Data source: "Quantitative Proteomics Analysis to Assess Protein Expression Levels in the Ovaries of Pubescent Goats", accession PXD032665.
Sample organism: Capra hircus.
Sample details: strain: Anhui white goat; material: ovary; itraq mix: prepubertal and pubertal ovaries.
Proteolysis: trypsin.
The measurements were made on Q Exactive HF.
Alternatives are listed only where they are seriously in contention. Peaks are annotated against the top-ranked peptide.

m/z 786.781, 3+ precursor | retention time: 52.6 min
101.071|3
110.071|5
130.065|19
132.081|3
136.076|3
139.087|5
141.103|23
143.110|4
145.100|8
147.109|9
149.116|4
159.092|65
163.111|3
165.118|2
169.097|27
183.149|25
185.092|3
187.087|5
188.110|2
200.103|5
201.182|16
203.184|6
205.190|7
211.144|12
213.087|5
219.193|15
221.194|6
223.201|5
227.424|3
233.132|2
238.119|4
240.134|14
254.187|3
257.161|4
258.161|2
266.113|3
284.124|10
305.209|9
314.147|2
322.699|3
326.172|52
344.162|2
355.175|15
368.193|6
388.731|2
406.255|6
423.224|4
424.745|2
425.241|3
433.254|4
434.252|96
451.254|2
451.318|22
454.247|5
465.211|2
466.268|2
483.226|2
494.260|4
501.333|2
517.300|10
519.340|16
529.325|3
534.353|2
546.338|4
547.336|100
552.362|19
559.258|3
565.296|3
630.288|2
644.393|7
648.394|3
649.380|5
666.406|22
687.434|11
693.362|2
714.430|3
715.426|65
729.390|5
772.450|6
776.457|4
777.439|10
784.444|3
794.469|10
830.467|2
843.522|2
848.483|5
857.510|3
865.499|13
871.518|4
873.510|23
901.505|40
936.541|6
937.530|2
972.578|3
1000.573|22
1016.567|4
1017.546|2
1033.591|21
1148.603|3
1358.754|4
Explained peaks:
451.318: y1
552.362: y2
666.406: y3
794.469: y4
865.499: y5
433.254: y5^2
936.541: y6
1033.591: y7
517.300: y7^2
1148.603: y8
1358.754: y10
434.252: b1
547.336: b2
644.393: b3
715.426: b4
901.505: b5
1000.573: b6
534.353: y2-H2O
648.394: y3-H2O
649.380: y3-NH3
776.457: y4-H2O
777.439: y4-NH3
388.731: y4-H2O^2
848.483: y5-NH3
424.745: y5-NH3^2
1016.567: y7-NH3
529.325: b2-H2O
406.255: a1
519.340: a2
687.434: a4
873.510: a5
972.578: a6
141.103: int PA-CO
169.097: int PA
183.149: int IP-CO
185.092: int DP-CO
200.103: int AQ
211.144: int IP
213.087: int DP
240.134: int PAA
284.124: int DPA
314.147: int AQN
326.172: int PLD
355.175: int PAW
368.193: int PAAQ
423.224: int PLDP
425.241: int VPLD
494.260: int PLDPA
565.296: int PLDPAA
101.071: Imm-Q
159.092: Imm-W
305.209: whole tag
Candidate: [iTRAQ8plex]-EIPAWVPLDPAAQNTK[iTRAQ8plex]
Conf.: 0.99
Bonds covered: 14 of 15 | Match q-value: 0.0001